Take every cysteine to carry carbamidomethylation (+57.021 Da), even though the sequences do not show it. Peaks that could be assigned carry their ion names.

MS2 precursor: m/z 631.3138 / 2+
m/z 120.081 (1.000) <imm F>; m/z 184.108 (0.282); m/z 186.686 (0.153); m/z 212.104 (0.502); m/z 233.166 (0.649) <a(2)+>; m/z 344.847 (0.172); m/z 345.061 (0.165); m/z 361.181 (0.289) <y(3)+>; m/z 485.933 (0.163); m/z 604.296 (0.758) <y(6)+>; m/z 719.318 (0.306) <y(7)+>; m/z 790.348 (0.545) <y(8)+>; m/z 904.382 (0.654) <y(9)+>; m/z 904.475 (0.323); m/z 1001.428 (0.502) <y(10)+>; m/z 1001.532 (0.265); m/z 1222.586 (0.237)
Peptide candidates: {"FLPNADGSVGER": "99%"}
Modified residues: none
Theoretical neutral mass: 1260.6099 Da
Share of listed intensity explained: 68%
Backbone bonds with an ion: 6 of 11
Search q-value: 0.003
Precursor neutral mass: 1260.613 Da

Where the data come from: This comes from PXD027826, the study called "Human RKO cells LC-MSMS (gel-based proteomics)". For digestion, trypsin was used. How were the spectra acquired? On LTQ Orbitrap Elite, using HCD.